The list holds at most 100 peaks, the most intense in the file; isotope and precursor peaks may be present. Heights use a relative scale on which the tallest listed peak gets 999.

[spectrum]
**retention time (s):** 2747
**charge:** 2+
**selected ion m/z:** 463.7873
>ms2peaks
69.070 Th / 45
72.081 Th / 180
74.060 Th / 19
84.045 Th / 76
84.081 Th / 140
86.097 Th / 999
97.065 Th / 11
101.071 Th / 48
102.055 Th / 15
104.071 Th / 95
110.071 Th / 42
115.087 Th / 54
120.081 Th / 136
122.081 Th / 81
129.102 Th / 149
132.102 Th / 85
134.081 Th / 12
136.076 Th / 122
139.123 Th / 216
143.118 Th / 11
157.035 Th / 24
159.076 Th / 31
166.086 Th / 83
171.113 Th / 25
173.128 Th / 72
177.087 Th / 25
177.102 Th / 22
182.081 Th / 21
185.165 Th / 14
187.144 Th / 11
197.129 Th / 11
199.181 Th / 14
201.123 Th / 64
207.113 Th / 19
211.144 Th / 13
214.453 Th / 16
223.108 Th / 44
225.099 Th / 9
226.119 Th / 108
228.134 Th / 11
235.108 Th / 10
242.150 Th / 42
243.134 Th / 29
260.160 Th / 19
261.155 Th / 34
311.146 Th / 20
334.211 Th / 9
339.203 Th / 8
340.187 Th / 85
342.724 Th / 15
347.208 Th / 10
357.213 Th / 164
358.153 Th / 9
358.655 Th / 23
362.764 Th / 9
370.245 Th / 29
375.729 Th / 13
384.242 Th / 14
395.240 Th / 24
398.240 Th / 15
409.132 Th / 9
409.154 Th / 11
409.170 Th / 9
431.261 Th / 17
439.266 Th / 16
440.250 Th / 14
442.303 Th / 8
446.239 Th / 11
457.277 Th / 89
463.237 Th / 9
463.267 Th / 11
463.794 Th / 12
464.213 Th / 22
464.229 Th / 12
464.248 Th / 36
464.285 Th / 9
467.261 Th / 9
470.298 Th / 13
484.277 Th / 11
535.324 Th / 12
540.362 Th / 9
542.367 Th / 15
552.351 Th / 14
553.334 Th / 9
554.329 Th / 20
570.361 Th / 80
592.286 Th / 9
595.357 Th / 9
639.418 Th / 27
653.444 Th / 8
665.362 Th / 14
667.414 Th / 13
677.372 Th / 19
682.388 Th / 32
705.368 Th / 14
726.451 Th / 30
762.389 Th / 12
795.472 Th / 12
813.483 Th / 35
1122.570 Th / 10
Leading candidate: ISKQLPQL
P(correct): 99%
Could also be: none found
Theoretical neutral mass: 925.5597 Da; Precursor mass error: +0.4 ppm; Explained intensity: 53%; Backbone bonds with an ion: 6 of 7; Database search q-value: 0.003; From protein: Serine/threonine-protein kinase mTOR (MTOR, P42345); Position in protein: 2111-2118; Taxon: Homo sapiens; Order not fixed by the main ion series: K3-Q4
What each peak is:
immonium L/I	86.097
y(3)	357.213
immonium K-NH3	84.081
PQ internal	226.119
b(4)	457.277
y(3)-NH3	340.187
y(1)	132.102
b(5)	570.361
immonium Q-NH3	84.045
a(2)	173.128
b(2)	201.123
immonium Q	101.071
y(2)-H2O	242.150
y(7)	813.483
y(6)	726.451
y(2)-NH3	243.134
KQL internal	370.245
a(6)	639.418
y(2)	260.160
b(4)-H2O	439.266
b(7)++	398.240
a(5)	542.367
b(4)-NH3	440.250
b(5)-H2O	552.351
y(4)	470.298
b(6)	667.414
LP internal	211.144
b(7)	795.472
b(6)++	334.211
b(5)-NH3	553.334
QLPQ internal	467.261
y(3)-H2O	339.203

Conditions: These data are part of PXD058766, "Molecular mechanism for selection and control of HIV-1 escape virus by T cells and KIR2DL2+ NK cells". Species listed for the study: Homo sapiens and Human immunodeficiency virus 1. The analysis was done without digesting the sample with a protease. The instrument in this experiment was Q Exactive HF.